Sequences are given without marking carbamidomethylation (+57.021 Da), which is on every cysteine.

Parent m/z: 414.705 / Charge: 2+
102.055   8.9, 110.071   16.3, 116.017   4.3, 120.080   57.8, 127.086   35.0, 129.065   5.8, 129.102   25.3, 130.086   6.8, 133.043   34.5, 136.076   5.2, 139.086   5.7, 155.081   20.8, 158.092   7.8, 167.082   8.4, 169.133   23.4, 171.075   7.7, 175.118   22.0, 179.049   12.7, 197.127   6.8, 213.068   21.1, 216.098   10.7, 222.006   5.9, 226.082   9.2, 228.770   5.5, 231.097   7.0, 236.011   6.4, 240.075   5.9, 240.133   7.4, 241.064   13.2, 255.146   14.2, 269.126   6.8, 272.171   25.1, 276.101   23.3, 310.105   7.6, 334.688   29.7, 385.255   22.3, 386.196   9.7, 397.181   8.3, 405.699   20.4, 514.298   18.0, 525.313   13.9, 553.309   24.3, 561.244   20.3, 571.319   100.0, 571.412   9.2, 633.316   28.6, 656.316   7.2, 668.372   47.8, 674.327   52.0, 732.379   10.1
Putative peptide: CPGELPR
Confidence: confident, 99%
Alternatives: none in contention
Modified residues: only the fixed ones; Molecular formula: C34H57N11O11S; Calculated mass: 827.3960 Da; Bond coverage: 6 of 6; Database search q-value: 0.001; Measured neutral mass: 827.395 Da; Order not shown by the fragments: none
Assignments: 175.118 = y1; 272.171 = y2; 385.255 = y3; 514.298 = y4; 571.319 = y5; 668.372 = y6; 334.688 = y6²⁺; 158.092 = y1-NH3; 255.146 = y2-NH3; 553.309 = y5-H2O; 133.043 = a1; 405.699 = parent-H2O²⁺; 127.086 = int(PG-CO); 155.081 = int(PG); 102.055 = imm(E)

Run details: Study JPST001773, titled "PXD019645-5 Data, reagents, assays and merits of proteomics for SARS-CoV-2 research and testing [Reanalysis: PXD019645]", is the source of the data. Protein digestion was performed with trypsin. Measurements were performed with Orbitrap Fusion Lumos as the instrument.